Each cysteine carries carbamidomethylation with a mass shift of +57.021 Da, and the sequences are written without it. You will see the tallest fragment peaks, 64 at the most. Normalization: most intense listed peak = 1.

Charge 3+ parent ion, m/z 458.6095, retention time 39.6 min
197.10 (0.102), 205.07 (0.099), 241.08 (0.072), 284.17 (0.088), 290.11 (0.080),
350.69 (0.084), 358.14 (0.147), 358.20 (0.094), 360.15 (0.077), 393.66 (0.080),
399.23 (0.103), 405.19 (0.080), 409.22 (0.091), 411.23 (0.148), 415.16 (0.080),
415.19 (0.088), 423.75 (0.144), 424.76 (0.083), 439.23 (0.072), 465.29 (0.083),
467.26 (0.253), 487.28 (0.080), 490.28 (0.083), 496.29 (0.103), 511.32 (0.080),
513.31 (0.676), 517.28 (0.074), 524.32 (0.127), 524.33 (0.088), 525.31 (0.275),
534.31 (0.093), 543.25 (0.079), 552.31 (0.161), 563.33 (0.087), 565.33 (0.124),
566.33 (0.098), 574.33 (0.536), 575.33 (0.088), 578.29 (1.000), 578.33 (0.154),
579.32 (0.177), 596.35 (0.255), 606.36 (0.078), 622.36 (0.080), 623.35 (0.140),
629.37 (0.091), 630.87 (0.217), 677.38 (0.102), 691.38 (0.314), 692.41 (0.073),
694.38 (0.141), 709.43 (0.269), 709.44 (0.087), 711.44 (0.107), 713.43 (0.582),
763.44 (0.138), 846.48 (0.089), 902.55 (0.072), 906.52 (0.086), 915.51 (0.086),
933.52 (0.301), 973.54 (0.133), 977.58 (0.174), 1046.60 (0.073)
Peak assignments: 284.17 y2+ +HK, 525.31 y5+ +AVA, 596.35 y6+ +A, 709.43 y7+ +L, 846.48 y8+ +H, 423.75 y8++, 933.52 y9+ +S, 467.26 y9++, 1046.60 y10+ +L, 574.33 y11++ +T, 630.87 y12++ +L, 579.32 y6-NH3+, 692.41 y7-NH3+, 915.51 y9-H2O+, 565.33 y11-H2O++, 622.36 y12-NH3++, 902.55 b9-H2O+
Top candidate: LLTLSHLAAVAHK
How sure: 99%
Not ruled out: n/a
Mods: none
Chemical formula: C63H108N18O16
Calculated mass: 1372.8191 Da
Matched intensity: 31%
Bond coverage: 9 of 12
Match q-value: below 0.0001
From protein: Probable arginine--tRNA ligase, mitochondrial (RARS2, Q5T160)
Protein's organism: Homo sapiens
Precursor neutral mass: 1372.807 Da
Order not shown by the fragments: A9-A11, H12-K13

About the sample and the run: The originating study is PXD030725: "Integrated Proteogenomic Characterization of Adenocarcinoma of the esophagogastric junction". The analysed material came from Homo sapiens. Recorded for this sample: material: esophagogastric junction tissue. Proteins were cut into peptides with trypsin. The data come from autoflex.